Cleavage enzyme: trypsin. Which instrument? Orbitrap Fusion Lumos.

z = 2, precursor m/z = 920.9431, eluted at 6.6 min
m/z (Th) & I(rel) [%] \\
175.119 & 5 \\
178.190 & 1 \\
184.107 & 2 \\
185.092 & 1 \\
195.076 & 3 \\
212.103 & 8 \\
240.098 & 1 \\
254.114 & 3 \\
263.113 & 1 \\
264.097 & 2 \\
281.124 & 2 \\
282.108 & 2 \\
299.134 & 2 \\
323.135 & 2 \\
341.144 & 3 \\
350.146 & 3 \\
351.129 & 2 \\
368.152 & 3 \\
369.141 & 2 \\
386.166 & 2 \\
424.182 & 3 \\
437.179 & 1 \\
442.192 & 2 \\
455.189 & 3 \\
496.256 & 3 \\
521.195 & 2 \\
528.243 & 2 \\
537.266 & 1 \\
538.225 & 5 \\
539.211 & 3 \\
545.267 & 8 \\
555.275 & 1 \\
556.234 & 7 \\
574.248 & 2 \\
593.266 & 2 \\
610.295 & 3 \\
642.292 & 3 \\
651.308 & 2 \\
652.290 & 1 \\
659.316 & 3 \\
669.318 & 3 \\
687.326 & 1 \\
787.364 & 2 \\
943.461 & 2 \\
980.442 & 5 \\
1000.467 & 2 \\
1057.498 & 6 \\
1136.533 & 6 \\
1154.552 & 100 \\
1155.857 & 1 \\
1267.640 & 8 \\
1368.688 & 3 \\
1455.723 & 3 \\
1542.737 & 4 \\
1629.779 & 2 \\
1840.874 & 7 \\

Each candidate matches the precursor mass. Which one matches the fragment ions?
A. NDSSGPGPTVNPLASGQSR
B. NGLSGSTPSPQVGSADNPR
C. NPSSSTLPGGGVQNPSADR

Answer: C

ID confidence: 99%
Fragment annotation:
y1	175.119
a2	184.107
int(PS)	185.092
b2-17	195.076
b2	212.103
b3-18	281.124
b3-17	282.108
b3	299.134
b4-18	368.152
b4-17	369.141
b4	386.166
b5-18	455.189
y5-17	528.243
y5	545.267
b6-18	556.234
b6	574.248
y6-17	642.292
y6	659.316
b7-18	669.318
b7	687.326
y7	787.364
y9	943.461
y10	1000.467
y11	1057.498
y12-18	1136.533
y12	1154.552
y13	1267.640
y14	1368.688
y15	1455.723
y16	1542.737
y17	1629.779
prec	1840.874